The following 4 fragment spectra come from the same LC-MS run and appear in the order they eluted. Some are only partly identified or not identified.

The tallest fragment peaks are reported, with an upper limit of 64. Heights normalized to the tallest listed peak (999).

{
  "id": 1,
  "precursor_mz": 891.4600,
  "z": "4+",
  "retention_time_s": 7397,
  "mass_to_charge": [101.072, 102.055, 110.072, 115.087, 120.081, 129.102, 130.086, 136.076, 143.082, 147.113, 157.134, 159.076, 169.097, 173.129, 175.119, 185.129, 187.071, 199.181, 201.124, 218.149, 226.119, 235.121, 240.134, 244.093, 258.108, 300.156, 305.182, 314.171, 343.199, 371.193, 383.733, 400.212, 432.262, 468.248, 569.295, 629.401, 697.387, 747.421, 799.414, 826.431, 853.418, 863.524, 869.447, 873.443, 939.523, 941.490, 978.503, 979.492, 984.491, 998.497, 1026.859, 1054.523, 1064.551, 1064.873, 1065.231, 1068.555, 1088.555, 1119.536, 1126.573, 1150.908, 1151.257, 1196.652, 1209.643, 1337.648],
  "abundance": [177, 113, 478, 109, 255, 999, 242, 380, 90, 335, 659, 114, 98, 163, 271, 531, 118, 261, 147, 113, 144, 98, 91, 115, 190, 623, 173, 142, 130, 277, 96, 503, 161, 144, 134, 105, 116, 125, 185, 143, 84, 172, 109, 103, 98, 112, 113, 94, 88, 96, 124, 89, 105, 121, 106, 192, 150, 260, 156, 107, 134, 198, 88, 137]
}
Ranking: {"LADALQELRAQHEDQVEQYKKELEKTYSAK via the M+1 peak": "probable, 85%"}
Matched intensity: 61% | Protein's organism: Homo sapiens
Peaks accounted for:
m/z 101.072: imm(Q)
m/z 102.055: imm(E)
m/z 110.072: imm(H)
m/z 129.102: y1-H2O
m/z 130.086: y1-NH3
m/z 136.076: imm(Y)
m/z 147.113: y1
m/z 157.134: a2
m/z 159.076: int(SA)
m/z 185.129: b2
m/z 187.071: int(AD)
m/z 201.124: y2-NH3
m/z 218.149: y2
m/z 244.093: int(DQ)
m/z 258.108: int(QE)
m/z 300.156: b3
m/z 305.182: y3
m/z 343.199: a4
m/z 371.193: b4
m/z 468.248: y4
m/z 569.295: y5
m/z 697.387: y6
m/z 826.431: y7
m/z 939.523: y8
m/z 1026.859: y25^3+
m/z 1064.551: y26^3+
m/z 1068.555: y9
m/z 1119.536: b19^2+
m/z 1126.573: y28^3+
m/z 1196.652: y10

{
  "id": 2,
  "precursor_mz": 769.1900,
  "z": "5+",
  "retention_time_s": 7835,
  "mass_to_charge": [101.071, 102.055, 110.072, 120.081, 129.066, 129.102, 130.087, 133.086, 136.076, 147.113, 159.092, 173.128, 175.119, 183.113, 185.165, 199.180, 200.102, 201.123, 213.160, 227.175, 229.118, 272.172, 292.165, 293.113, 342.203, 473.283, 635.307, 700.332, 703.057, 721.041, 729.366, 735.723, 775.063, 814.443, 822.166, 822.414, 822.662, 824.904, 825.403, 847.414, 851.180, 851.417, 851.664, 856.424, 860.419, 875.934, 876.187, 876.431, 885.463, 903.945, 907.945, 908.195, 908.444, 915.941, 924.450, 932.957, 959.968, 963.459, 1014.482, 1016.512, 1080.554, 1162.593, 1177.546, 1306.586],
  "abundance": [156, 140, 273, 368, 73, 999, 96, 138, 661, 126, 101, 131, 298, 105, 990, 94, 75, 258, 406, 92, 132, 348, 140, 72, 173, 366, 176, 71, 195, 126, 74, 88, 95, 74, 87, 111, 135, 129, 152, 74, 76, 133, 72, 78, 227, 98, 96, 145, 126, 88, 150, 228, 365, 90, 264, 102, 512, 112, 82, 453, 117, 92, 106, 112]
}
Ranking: {"LVEVDSGRQIEYEYKLAQALHEMREQHDAQVR via the M+1 peak": "probable, 90%"}
Matched intensity: 53% | Protein's organism: Homo sapiens
Peaks accounted for:
m/z 101.071: imm(Q)
m/z 102.055: imm(E)
m/z 110.072: imm(H)
m/z 136.076: imm(Y)
m/z 175.119: y1
m/z 185.165: a2
m/z 200.102: int(AQ)
m/z 201.123: int(VE-CO)
m/z 213.160: b2
m/z 229.118: int(VE)
m/z 292.165: int(YK)
m/z 293.113: int(EY)
m/z 342.203: b3
m/z 473.283: y4
m/z 635.307: y10^2+
m/z 775.063: y19^3+
m/z 824.904: y13^2+
m/z 825.403: y13^2+ isotope
m/z 851.417: y14-H2O^2+
m/z 860.419: y14^2+
m/z 915.941: y15-NH3^2+
m/z 924.450: y15^2+
m/z 959.968: y16^2+
m/z 1016.512: y17^2+
m/z 1080.554: y18^2+

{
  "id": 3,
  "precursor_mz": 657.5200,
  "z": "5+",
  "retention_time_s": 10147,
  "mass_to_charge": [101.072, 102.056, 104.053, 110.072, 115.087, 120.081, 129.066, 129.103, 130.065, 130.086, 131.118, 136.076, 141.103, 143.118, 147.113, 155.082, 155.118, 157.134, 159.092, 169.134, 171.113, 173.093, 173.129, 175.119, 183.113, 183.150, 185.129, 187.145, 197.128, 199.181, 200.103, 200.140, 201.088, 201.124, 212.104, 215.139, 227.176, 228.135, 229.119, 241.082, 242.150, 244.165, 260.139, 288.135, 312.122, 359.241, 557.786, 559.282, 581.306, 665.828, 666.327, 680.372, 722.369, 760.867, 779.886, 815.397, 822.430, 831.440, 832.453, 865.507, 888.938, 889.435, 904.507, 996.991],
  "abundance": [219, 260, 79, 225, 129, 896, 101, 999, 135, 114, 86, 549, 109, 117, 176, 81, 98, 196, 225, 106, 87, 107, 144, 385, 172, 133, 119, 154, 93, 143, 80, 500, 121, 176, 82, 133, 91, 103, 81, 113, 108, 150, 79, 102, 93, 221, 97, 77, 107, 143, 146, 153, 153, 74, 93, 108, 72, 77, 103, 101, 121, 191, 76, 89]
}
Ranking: {"NLQEAEEWYKSKFADLSEAANRNNDALR via the M+1 peak": "possible, 45%", "N(+0.98)LQEAEEWYKSKFADLSEAANRNNDALR": "unlikely, 30%", "NLQ(+0.98)EAEEWYKSKFADLSEAANRNNDALR": "unlikely, 15%"}
Protein's organism: Homo sapiens
Peaks accounted for under the best match:
m/z 101.072: imm(Q)
m/z 102.056: imm(E)
m/z 120.081: imm(F)
m/z 136.076: imm(Y)
m/z 159.092: imm(W)
m/z 175.119: y1
m/z 200.140: a2
m/z 228.135: b2
m/z 359.241: y3
m/z 557.786: y10^2+
m/z 665.828: y12^2+
m/z 666.327: y12^2+ isotope
m/z 722.369: y13^2+
m/z 779.886: y14^2+
m/z 815.397: y15^2+
m/z 888.938: y16^2+
m/z 889.435: y16^2+ isotope

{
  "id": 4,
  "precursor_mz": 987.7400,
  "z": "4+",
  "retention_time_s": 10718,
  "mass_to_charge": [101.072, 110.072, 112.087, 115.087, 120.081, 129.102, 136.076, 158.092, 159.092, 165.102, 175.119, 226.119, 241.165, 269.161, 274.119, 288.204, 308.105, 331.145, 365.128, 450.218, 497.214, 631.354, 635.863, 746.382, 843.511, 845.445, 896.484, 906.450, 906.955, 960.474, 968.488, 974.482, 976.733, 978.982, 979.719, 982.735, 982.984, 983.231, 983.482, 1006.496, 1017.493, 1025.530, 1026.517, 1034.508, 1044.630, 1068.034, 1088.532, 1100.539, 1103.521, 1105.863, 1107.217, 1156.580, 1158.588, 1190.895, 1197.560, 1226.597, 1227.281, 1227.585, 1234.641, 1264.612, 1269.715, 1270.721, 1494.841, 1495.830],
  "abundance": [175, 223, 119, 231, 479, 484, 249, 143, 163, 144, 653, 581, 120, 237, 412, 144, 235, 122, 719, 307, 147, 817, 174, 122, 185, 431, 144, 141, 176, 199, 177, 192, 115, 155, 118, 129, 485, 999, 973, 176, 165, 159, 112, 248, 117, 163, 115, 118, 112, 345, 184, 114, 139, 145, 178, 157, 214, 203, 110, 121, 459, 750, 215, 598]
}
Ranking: {"LREKLQEEMLQREEAEN(+0.98)TLQSFRQDVDNASLAR": "unlikely, 35%", "LREKLQ(+0.98)EEMLQREEAENTLQSFRQDVDNASLAR": "unlikely, 25%", "LREKLQEEMLQREEAENTLQ(+0.98)SFRQDVDNASLAR": "unlikely, 20%"}
Peaks accounted for under the best match:
m/z 101.072: imm(Q)
m/z 112.087: imm(R-NH3)
m/z 120.081: imm(F)
m/z 158.092: y1-NH3
m/z 175.119: y1
m/z 631.354: y6
m/z 746.382: y7
m/z 845.445: y8
m/z 960.474: y9
m/z 968.488: y17^2+
m/z 983.231: parent-H2O^4+
m/z 983.482: parent-NH3^4+
m/z 1088.532: y10
m/z 1103.521: y28^3+
m/z 1197.560: y21^2+
m/z 1226.597: b20-H2O^2+

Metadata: The sample originates from Homo sapiens. Experimental condition: material: peripheral blood mononuclear cells; treatment: inflammatory stimulation plus dexamethasone; extract: nuclear proteins; method: Q Exactive LC-MS/MS. The protease here was trypsin. Precursor fragmentation: HCD.